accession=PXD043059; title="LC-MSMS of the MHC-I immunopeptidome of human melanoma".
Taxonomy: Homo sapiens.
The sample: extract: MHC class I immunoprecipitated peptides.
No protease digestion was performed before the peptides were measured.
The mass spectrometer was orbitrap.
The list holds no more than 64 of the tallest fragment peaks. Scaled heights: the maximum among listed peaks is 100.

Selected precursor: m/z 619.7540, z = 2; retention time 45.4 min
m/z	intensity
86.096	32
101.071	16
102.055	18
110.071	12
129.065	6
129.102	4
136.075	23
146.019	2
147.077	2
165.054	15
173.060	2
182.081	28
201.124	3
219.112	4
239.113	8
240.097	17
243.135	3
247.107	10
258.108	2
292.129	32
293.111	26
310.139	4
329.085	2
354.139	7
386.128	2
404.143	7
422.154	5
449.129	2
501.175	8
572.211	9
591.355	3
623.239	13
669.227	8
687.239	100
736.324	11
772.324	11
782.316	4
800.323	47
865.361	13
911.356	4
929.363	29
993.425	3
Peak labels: y1 = 182.08, y2 = 310.14, b2 = 239.11, b3 = 354.14, b4 = 501.18, b5 = 572.21, b6 = 687.24, b7 = 800.32, b8 = 929.36, y2-H2O = 292.13, y2-NH3 = 293.11, y3-NH3 = 422.15, b6-CH4SO = 623.24, b6-H2O = 669.23, b7-CH4SO = 736.32, b7-H2O = 782.32, b8-CH4SO = 865.36, b8-H2O = 911.36, b9-CH4SO = 993.43, a7 = 772.32, int. EQ-H2O = 240.10, int. IE = 243.14, int. EQ = 258.11, int. DM[+15.9949]AD = 449.13, Imm-L/I = 86.10, Imm-Q = 101.07, Imm-E = 102.06, Imm-H = 110.07, Imm-Y = 136.08
ID: HTDM[+15.9949]ADIEQY
Match probability: 99%
PTMs: oxidation on M4 | Calculated monoisotopic mass: 1237.4921 Da | Precursor mass error: +1.1 ppm | Matched intensity: 89% | Cleavages seen: 8 of 9 | Source protein: N-acetylaspartate synthetase (NAT8L, Q8N9F0) | Measured neutral mass: 1237.493 Da